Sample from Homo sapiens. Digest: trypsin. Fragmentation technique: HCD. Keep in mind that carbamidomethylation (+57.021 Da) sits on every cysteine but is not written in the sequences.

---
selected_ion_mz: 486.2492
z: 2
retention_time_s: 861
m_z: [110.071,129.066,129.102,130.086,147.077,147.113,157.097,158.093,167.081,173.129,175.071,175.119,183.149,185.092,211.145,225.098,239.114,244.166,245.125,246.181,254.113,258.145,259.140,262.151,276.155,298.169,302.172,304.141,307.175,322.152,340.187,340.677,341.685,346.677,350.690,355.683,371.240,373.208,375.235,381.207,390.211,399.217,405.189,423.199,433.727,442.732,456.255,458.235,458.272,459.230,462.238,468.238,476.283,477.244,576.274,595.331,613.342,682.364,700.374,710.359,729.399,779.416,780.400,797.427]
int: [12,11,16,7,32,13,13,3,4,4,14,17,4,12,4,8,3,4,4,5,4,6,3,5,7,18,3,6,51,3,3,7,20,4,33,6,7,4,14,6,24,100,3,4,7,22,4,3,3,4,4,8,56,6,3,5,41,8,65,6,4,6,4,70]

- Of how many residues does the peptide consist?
  Residue count: 9.

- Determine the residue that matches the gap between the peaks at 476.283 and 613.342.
  The difference is 137.059, which corresponds to histidine (H), residue mass 137.059.

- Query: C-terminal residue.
  That is arginine (R).

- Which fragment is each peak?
  y1 +R (175.119), y2 +S (262.151), y3 +I (375.235), y4 +T (476.283), y5 +H (613.342), y5(2+) (307.175), y6 +S (700.374), y6(2+) (350.690), y7 +P (797.427), y7(2+) (399.217), y8(2+) +S (442.732), b2 +SS (175.071), y1-NH3 (158.093), y2-NH3 (245.125), y4-H2O (458.272), y5-H2O (595.331), y5-H2O(2+) (298.169), y6-H2O (682.364), y6-H2O(2+) (341.685), y7-H2O (779.416), y7-NH3 (780.400), y7-H2O(2+) (390.211), y8-H2O(2+) (433.727), b3-H2O (254.113), a2 (147.077), prec-H2O(2+) (477.244), int SP-CO (157.097), int SP-H2O (167.081), int SP (185.092), int SH (225.098), int HT (239.114), int TIS (302.172), int PSH-H2O (304.141), int PSH (322.152), int PSHT (423.199), imm. H (110.071)

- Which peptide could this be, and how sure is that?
  SSPSHTISR (99%)